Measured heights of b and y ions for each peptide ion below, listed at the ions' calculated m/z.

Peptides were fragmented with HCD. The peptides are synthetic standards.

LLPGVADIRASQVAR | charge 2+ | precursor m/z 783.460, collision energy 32
(175.1190,21.26) = y1
(227.1754,4.64) = b2
(246.1561,1.54) = y2
(450.7723,100.00) = y8 2+
(508.2858,1.38) = y9 2+
(560.3151,1.75) = y5
(631.3522,9.15) = y6
(666.3821,1.59) = b7
(670.3757,81.49) = y13 2+
(726.9177,7.73) = y14 2+
(900.5374,8.74) = y8
(1086.6014,1.96) = y10
(1339.7440,3.93) = y13
(1391.8005,7.59) = b14

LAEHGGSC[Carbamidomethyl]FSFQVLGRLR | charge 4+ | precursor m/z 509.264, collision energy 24
(185.1284,11.70) = b2
(326.6561,2.39) = b7 2+
(330.2065,2.79) = y8 3+
(359.2172,6.14) = y9 3+
(406.6714,13.92) = b8 2+
(408.2400,9.19) = y10 3+
(421.2720,13.95) = y7 2+
(461.5836,9.10) = y11 3+
(494.8062,42.26) = y8 2+
(523.7216,6.51) = b10 2+
(538.3222,100.00) = y9 2+
(574.2949,7.20) = y15 3+
(611.8564,63.23) = y10 2+
(617.3091,24.21) = y16 3+
(640.9881,83.50) = y17 3+
(652.3049,6.08) = b7
(691.8717,8.03) = y11 2+
(735.3878,3.94) = y12 2+
(792.4092,6.43) = y14 2+
(812.3356,16.61) = b8
(959.4040,3.37) = b9

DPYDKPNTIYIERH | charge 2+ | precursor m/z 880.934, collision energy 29
(156.0768,3.33) = y1
(213.0870,12.51) = b2
(312.1779,6.27) = y2
(376.1503,24.38) = b3
(441.2205,4.88) = y3
(491.1772,27.10) = b4
(554.3045,5.00) = y4
(571.8013,4.20) = y9 2+
(619.2722,7.39) = b5
(635.8488,22.66) = y10 2+
(693.3622,9.95) = y11 2+
(716.3250,0.71) = b6
(717.3679,12.81) = y5
(774.8939,10.36) = y12 2+
(803.3990,6.02) = b13 2+
(823.4203,100.00) = y13 2+
(830.4519,4.56) = y6
(931.4996,4.21) = y7
(1044.4996,2.14) = b9
(1045.5425,5.57) = y8
(1142.5953,95.80) = y9
(1207.5630,0.74) = b10
(1270.6902,8.69) = y10
(1320.6471,0.72) = b11
(1385.7172,8.73) = y11
(1449.6897,0.53) = b12
(1548.7805,2.42) = y12

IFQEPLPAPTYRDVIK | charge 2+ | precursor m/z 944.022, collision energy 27
(147.1128,11.98) = y1
(260.1969,12.34) = y2
(261.1598,11.39) = b2
(359.2653,8.45) = y3
(389.2183,41.70) = b3
(474.2922,1.68) = y4
(496.2822,3.60) = y8 2+
(518.2609,33.76) = b4
(580.3271,20.06) = y10 2+
(615.3137,13.10) = b5
(630.3933,4.18) = y5
(636.8691,1.73) = y11 2+
(685.3956,44.17) = y12 2+
(728.3978,15.87) = b6
(749.9169,9.78) = y13 2+
(793.4567,2.29) = y6
(813.9461,20.69) = y14 2+
(814.4276,23.25) = b14 2+
(825.4505,1.66) = b7
(870.9696,4.21) = b15 2+
(887.4803,18.10) = y15 2+
(894.5043,3.01) = y7
(896.4876,5.31) = b8
(991.5571,27.78) = y8
(1062.5942,5.68) = y9
(1159.6470,95.31) = y10
(1272.7311,6.61) = y11
(1369.7838,100.00) = y12
(1413.7526,1.36) = b12
(1498.8264,13.71) = y13
(1528.7794,7.64) = b13
(1626.8850,4.86) = y14
(1627.8479,11.85) = b14
(1740.9319,5.13) = b15

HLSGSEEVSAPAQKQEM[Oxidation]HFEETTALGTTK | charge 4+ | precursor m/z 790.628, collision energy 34
(147.1128,13.22) = y1
(248.1605,16.85) = y2
(251.1503,66.11) = b2
(306.1428,2.87) = b6 2+
(338.1823,7.26) = b3
(349.2082,8.51) = y3
(370.6641,13.04) = b7 2+
(395.2037,4.43) = b4
(406.2296,30.22) = y4
(420.1983,6.57) = b8 2+
(463.7143,11.07) = b9 2+
(482.2358,12.37) = b5
(519.3137,19.06) = y5
(590.3508,11.45) = y6
(611.2784,38.67) = b6
(689.3335,3.44) = y18 3+
(691.3985,6.83) = y7
(721.6844,16.38) = y19 3+
(740.3210,100.00) = b7
(745.3635,4.67) = y20 3+
(775.3839,9.86) = b15 2+
(792.4462,15.20) = y8
(839.3893,21.14) = b8
(921.4888,13.82) = y9
(926.4214,16.11) = b9
(933.9487,8.34) = y16 2+
(970.4538,5.57) = y27 3+
(971.4504,4.40) = b27 3+
(997.4585,19.98) = b10
(1033.4966,9.85) = y18 2+
(1050.5314,54.88) = y10
(1082.0229,26.10) = y19 2+
(1161.0575,5.05) = y21 2+
(1197.5997,12.28) = y11
(1334.6587,5.69) = y12

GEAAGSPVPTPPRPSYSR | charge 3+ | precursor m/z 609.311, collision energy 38
(175.1190,21.33) = y1
(187.0713,88.18) = b2
(258.1085,49.93) = b3
(262.1510,2.87) = y2
(329.1456,4.33) = b4
(480.2565,30.37) = y8 2+
(530.7803,4.07) = y9 2+
(579.3067,100.00) = y10 2+
(609.2991,20.29) = y5
(628.8409,11.90) = y11 2+
(677.3673,92.09) = y12 2+
(720.8834,18.49) = y13 2+
(749.3940,58.69) = y14 2+
(784.9126,24.50) = y15 2+
(820.4312,15.50) = y16 2+
(862.4530,1.35) = y7
(959.5057,6.69) = y8
(1157.6062,12.74) = y10

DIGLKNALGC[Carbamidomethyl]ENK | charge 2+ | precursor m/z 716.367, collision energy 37
(147.1128,18.82) = y1
(229.1183,49.41) = b2
(261.1557,40.43) = y2
(286.1397,100.00) = b3
(390.1983,10.55) = y3
(399.2238,8.89) = b4
(413.2451,3.53) = b8 2+
(517.2584,12.30) = y9 2+
(550.2290,17.37) = y4
(573.8004,2.41) = y10 2+
(602.3112,9.74) = y11 2+
(607.2504,49.39) = y5
(641.3617,8.37) = b6
(658.8532,10.90) = y12 2+
(712.3988,13.68) = b7
(720.3345,34.99) = y6
(791.3716,32.96) = y7
(825.4828,2.48) = b8
(905.4146,56.15) = y8
(1033.5095,35.99) = y9
(1146.5936,2.62) = y10
(1203.6150,21.28) = y11

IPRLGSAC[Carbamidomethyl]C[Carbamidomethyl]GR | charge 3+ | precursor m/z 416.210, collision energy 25
(175.1190,0.50) = y1
(196.5892,0.35) = y3 2+
(211.1441,0.25) = b2
(232.1404,1.28) = y2
(240.6683,0.09) = b4 2+
(269.1790,0.11) = b5 2+
(276.6045,2.37) = y4 2+
(312.1230,0.88) = y5 2+
(312.6950,0.45) = b6 2+
(348.2136,0.22) = b7 2+
(355.6391,0.10) = y6 2+
(367.2452,0.26) = b3
(392.1711,6.04) = y3
(428.2289,0.13) = b8 2+
(440.6918,0.08) = y8 2+
(480.3293,0.13) = b4
(518.7424,3.53) = y9 2+
(537.3508,0.65) = b5
(552.2017,6.59) = y4
(567.2687,100.00) = y10 2+
(623.2388,1.32) = y5
(624.3828,1.43) = b6
(695.4199,1.88) = b7
(710.2709,0.24) = y6
(767.2923,0.20) = y7
(855.4506,0.16) = b8
(880.3764,0.40) = y8

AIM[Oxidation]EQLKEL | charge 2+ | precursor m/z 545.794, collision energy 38
(132.1019,70.90) = y1
(185.1284,100.00) = b2
(332.1638,65.62) = b3
(389.2395,99.56) = y3
(461.2065,16.38) = b4
(502.3235,40.62) = y4
(589.2650,31.67) = b5
(630.3821,25.71) = y5
(759.4247,19.51) = y6
(906.4601,54.93) = y7